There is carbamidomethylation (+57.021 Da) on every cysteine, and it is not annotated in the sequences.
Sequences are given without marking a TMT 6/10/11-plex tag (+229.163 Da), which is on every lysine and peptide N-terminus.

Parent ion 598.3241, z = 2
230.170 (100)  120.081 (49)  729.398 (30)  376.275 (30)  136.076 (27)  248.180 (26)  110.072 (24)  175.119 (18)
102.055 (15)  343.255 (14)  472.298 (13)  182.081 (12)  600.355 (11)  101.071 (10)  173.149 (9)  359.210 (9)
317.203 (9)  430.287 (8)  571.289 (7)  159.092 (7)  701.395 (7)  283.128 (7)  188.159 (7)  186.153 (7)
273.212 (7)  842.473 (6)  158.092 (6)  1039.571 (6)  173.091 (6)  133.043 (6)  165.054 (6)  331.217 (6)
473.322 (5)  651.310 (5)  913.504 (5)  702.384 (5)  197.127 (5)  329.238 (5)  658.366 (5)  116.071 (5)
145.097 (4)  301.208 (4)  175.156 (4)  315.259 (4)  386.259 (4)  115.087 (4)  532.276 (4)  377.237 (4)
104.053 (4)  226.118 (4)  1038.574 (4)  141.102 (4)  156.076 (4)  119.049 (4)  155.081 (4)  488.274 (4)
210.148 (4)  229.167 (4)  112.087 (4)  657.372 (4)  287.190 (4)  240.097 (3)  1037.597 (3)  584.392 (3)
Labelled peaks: {"tag ion": 230.170, "b4": 729.398, "immonium Y": 136.076, "immonium E": 102.055, "b1": 343.255, "b2": 472.298, "y1": 182.081, "b3": 600.355, "immonium Q": 101.071, "y2": 283.128, "b5": 842.473, "b6": 913.504, "a1": 315.259}
Possible identities:
- LEQEIATY (confident, 99%)
PTMs: only the fixed ones
Explained intensity: 40%
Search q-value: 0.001
Termini: one end was not made by the enzyme
Residues whose order the peaks leave open: none

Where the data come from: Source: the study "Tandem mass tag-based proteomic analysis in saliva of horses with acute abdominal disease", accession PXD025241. Origin (species): Equus caballus. Sample conditions: material: saliva; mixed conditions: acute abdominal disease and healthy horses with pooled internal standard. Digestion protease: trypsin. Measured on Q Exactive Plus.